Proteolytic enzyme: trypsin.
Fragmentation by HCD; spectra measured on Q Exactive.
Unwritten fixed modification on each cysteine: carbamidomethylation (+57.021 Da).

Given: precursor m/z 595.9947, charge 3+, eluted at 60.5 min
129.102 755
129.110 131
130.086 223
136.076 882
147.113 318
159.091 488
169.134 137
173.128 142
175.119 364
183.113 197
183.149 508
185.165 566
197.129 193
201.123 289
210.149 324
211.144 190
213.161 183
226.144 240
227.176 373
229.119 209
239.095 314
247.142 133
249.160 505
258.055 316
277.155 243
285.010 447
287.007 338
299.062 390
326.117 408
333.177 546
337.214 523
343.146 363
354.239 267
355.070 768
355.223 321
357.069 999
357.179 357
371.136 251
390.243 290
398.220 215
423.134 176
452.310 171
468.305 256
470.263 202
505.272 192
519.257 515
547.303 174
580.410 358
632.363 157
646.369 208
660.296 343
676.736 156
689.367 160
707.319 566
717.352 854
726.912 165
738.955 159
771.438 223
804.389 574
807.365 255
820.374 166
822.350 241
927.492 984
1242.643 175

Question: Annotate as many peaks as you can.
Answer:
175.119 y1 +R
390.243 y3 +KS
505.272 y4 +D
717.352 y6 +PD
927.492 y8 +PL
229.119 b2 +LD
357.179 b3 +Q
470.263 b4 +L
201.123 a2
136.076 Imm-Y

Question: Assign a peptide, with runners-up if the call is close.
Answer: LDQLIYIPLPDDKSR
Match probability: 99%
Alternatives: -

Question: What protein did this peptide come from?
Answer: vesicle-fusing ATPase (RRG08_019365, A0AAE0XTY4), residues 639 to 653.